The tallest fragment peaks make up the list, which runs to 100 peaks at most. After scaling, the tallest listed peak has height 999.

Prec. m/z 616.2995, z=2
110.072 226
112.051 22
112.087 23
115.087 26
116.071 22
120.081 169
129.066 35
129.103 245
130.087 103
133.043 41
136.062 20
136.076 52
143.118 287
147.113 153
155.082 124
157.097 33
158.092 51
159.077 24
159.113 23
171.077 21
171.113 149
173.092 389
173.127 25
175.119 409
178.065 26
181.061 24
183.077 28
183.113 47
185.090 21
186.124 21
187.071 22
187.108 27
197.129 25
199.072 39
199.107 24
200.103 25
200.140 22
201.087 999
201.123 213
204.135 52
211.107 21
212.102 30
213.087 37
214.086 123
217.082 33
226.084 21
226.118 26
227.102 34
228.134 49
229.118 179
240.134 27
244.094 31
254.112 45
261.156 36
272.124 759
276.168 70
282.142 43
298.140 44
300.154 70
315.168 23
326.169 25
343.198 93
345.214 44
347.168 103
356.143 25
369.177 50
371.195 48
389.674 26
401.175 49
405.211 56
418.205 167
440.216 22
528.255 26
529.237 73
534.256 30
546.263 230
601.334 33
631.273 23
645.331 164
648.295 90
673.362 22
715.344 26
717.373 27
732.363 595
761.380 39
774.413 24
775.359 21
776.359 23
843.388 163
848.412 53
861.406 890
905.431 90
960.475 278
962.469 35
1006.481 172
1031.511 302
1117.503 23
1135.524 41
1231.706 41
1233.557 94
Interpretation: AEAVESVQAGDR - firm
Chemical formula: C49H82N16O21; Calculated monoisotopic mass: 1230.5840 Da; Precursor error: +0.3 ppm; Matched intensity: 70%; Neutral mass: 1230.584 Da
Labelled peaks: immonium R-NH3 112.087; internal AG 129.066; internal AV-CO 143.118; y1-NH3+ 158.092; internal SV-CO 159.113; internal AV 171.113; a2+ 173.092; y1+ 175.119; b2-H2O+ 183.077; internal SV 187.108; internal ES-H2O 199.072; internal QA 200.103; internal VQ-CO 200.140; b2+ 201.087; internal VE-CO 201.123; internal VE-H2O 211.107; internal ES 217.082; internal VQ 228.134; internal VE 229.118; internal AGD 244.094; b3-H2O+ 254.112; b3+ 272.124; internal EAV-H2O 282.142; internal EAV 300.154; internal SVQ 315.168; a4+ 343.198; y3+ 347.168; b4+ 371.195; y4-NH3+ 401.175; y4+ 418.205; y5-H2O+ 528.255; y5-NH3+ 529.237; y5+ 546.263; y6+ 645.331; y7-NH3+ 715.344; y7+ 732.363; y8-H2O+ 843.388; y8+ 861.406; y9+ 960.475; y10+ 1031.511

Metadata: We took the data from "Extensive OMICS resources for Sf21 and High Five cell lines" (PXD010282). Organisms in this study: Spodoptera frugiperda and Trichoplusia ni. Conditions of this sample: strain: Sf21; material: cells; extract: tryptic peptides, high pH reversed-phase prefractionated; method: MaxQuant Andromeda peak list, HCD FTMS. enzyme=trypsin. These are deconvoluted peaks, so an ion of higher charge, the precursor included, can appear at its 1+ m/z.